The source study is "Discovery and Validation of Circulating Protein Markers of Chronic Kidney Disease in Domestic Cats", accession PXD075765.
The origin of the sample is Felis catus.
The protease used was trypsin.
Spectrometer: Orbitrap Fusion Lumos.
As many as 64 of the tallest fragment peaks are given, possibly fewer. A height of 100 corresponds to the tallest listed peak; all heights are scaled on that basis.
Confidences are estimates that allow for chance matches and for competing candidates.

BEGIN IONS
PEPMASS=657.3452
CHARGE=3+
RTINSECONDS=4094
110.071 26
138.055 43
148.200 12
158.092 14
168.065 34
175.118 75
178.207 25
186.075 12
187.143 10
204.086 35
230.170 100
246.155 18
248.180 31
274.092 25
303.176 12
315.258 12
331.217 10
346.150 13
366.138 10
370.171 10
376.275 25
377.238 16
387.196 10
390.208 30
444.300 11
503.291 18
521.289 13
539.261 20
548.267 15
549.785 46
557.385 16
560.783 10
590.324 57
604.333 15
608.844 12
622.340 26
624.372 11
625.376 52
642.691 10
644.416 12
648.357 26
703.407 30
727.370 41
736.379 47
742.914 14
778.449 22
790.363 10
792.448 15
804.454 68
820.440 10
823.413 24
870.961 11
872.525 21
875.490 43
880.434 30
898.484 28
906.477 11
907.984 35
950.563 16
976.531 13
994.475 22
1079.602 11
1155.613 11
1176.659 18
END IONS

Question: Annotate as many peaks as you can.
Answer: {"y1 +R": 175.118, "y2 +A": 246.155, "y3 +G": 303.176, "y4 +S": 390.208, "y5 +I": 503.291, "y6 +S": 590.324, "y7 +L": 703.407, "y8 +T": 804.454, "y9 +A": 875.490, "y10 +T": 976.531, "b1 +(+229.16)-F": 377.238, "b3 +SG": 521.289, "b4 +T": 622.340, "b5 +N": 736.379, "b6 +S": 823.413, "b7 +G": 880.434, "b8 +N": 994.475, "y1-NH3": 158.092, "b4-H2O": 604.333, "cleaved tag": 230.170}

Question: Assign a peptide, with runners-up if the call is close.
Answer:
  (+229.16)-FSGTNSGNTATLSISGAR [0.99]